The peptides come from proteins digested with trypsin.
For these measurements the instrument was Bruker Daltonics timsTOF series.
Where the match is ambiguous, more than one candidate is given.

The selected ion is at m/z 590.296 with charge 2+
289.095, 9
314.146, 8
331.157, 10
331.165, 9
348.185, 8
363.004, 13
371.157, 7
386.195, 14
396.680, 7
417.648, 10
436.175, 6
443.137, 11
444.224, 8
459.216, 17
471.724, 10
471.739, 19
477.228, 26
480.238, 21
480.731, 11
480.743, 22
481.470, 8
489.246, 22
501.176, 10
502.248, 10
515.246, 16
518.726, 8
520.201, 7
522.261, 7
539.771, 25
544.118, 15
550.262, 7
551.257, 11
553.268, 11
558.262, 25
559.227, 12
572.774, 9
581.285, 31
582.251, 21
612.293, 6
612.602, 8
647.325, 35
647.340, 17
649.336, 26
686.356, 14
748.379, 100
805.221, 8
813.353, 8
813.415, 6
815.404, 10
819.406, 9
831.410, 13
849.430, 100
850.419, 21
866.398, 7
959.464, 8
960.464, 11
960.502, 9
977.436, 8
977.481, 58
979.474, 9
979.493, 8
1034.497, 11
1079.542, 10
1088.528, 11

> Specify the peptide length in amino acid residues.
The peptide has 11 residues.

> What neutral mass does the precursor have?
Applying (m/z − 1.00728) × 2 yields 1178.577 Da.

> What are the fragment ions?
y3 +NSK 348.185 | y4 +E 477.228 | y6 +GI 647.340 | y7 +T 748.379 | y8 +T 849.430 | y9 +Q 977.481 | y9^2 489.246 | y10^2 +T 539.771 | b3 +TTQ 331.165 | y4-18 459.216 | y8-18 831.410 | y9-18 959.464 | y9-17 960.464 | y9-18^2 480.238 | y9-17^2 480.731 | b5-18 515.246 | prec-18^2 581.285 | int(TQT) 331.157 | y9-18^2 iso1 480.743

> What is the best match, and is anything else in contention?
TTQTTGIENSK (99%)

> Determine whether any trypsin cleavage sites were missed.
No site was missed.

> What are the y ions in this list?
y3, y4, y6, y7, y8, y9 and y10.

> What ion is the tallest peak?
Assignment for m/z 849.430: y8, i.e. the last 8 residues (TTGIENSK), charge 1+.